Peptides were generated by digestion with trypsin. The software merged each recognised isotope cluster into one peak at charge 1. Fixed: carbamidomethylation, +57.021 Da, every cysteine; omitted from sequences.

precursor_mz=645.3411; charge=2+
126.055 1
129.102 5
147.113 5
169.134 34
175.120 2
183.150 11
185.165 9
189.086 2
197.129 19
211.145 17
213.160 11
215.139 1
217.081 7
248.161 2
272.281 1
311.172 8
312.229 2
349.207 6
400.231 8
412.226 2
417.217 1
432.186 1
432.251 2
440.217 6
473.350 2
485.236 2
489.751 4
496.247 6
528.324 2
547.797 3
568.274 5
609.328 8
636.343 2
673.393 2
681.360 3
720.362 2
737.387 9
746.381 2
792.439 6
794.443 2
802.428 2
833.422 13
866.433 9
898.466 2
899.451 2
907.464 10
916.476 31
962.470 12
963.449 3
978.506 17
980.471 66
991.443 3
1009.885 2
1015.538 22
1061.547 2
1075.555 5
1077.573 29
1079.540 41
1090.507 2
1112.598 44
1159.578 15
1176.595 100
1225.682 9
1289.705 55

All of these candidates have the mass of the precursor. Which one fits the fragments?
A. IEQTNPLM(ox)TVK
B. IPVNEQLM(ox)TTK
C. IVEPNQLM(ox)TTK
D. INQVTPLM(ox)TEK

B, that is, IPVNEQLM(ox)TTK.

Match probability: 0.99
Annotation:
y1: 147.113
y2: 248.161
y3: 349.207
y4: 496.247
y5: 609.328
y6: 737.387
y7: 866.433
y8: 980.471
y9: 1079.540
y10: 1176.595
b2: 211.145
b6: 681.360
b7: 794.443
y1-H2O: 129.102
y6-CH4SO: 673.393
y6-NH3: 720.362
y7-CH4SO: 802.428
y8-CH4SO: 916.476
y8-H2O: 962.470
y8-NH3: 963.449
y9-CH4SO: 1015.538
y10-CH4SO: 1112.598
y10-NH3: 1159.578
a2: 183.150
p-H2O²⁺: 636.343
PV-CO internal: 169.134
PV internal: 197.129
PVN internal: 311.172
PVNE internal: 440.217
NEQL internal: 485.236
PVNEQ internal: 568.274